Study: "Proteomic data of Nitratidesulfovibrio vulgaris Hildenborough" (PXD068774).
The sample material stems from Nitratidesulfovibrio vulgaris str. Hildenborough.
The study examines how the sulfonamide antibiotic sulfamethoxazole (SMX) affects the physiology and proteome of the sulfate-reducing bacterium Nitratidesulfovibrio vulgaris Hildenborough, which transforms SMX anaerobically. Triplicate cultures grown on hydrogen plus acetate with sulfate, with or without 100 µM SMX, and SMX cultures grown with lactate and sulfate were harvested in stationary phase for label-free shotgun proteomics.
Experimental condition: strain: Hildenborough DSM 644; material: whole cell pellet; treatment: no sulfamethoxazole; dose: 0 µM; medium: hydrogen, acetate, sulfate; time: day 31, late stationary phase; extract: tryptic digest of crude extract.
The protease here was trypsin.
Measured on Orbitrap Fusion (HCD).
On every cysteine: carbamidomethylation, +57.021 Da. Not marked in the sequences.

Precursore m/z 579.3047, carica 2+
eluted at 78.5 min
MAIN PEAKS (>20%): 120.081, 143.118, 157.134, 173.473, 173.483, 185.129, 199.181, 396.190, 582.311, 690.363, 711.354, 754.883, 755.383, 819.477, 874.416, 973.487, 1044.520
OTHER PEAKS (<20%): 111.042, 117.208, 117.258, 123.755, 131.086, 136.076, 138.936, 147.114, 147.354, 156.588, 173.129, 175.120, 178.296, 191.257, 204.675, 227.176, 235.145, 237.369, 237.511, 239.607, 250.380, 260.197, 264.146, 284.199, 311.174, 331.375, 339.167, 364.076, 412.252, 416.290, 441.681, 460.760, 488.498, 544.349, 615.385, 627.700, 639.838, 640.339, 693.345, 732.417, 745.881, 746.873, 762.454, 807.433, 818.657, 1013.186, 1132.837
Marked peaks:
| m/z | ion |
|---|---|
| 136.076 | Imm-Y |
| 157.134 | a2 |
| 175.120 | y1 |
| 185.129 | b2 |
| 284.199 | b3 |
| 582.311 | y4 |
| 693.345 | y5-H2O |
| 711.354 | y5 |
| 874.416 | y6 |
| 973.487 | y7 |
| 1044.520 | y8 |
Candidate: IAVYEMLYR - secure
Formula: C54H84N12O14S | Error: -0.2 ppm | Bonds covered: 6 of 8 | From protein: Transcription antitermination protein NusB (nusB, Q72CT6) | Residues: 97-105 | Order taken from the database: M6-Y8